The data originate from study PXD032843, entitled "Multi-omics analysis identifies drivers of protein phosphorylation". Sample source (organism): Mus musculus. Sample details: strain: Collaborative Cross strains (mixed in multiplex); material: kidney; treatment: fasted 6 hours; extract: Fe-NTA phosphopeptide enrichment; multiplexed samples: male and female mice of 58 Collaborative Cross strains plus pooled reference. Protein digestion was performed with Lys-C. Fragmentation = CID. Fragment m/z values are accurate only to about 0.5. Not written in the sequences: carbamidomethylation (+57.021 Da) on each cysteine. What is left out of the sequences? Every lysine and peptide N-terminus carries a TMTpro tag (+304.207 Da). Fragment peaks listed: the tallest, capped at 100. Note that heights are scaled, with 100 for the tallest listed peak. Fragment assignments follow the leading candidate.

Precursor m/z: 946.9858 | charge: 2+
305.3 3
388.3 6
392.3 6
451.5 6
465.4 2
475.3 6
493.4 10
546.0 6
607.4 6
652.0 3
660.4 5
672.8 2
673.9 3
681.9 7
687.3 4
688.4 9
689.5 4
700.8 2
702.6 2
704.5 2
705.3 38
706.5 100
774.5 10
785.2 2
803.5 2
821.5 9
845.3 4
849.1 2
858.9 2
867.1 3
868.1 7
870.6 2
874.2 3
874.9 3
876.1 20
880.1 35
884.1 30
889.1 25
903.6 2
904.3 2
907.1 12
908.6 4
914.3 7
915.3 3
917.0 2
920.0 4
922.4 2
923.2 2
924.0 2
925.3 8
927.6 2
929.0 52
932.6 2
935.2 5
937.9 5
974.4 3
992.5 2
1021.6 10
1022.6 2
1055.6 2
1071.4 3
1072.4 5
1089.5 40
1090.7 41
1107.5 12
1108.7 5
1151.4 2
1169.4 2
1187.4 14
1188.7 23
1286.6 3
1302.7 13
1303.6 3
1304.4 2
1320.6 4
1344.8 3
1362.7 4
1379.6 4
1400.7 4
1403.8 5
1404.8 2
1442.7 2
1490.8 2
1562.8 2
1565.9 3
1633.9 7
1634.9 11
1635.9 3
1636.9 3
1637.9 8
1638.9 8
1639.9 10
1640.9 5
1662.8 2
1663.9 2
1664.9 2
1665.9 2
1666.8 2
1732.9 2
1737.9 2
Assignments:
451.5,y1 +K
607.4,y2 +R
706.5,y3 +V
821.5,y4 +D
1021.6,y6 +AE
1400.7,y9 +PDS[Phospho]
392.3,b1 +S
493.4,b2 +T
705.3,b4 +PD
1072.4,b7 +S[Phospho]AE
1187.4,b8 +D
1442.7,b10 +VR
688.4,y3-H2O
1090.7,y7-H3PO4
1302.7,y9-H3PO4
1403.8,y10-H3PO4
702.6,y10-H3PO4²⁺
475.3,b2-H2O
687.3,b4-H2O
774.5,b5-H3PO4
845.3,b6-H3PO4
925.3,b6-H2O
974.4,b7-H3PO4
1089.5,b8-H3PO4
1169.4,b8-H2O
1344.8,b10-H3PO4
1188.7,y7 or b9-H3PO4
1022.6,y6 iso1
1404.8,y10-H3PO4 iso1
Matches:
  STPDS[Phospho]AEDVRK	99%
PTMs: phosphorylation on S5
Formula: C64[13C]14H132N17[15N]4O30P
Error: +1.7 ppm
Explained intensity: 48%
Cleavages seen: 8 of 10
Observed mass: 1891.957 Da
Residues whose order the peaks leave open: P3-D4, A6-E7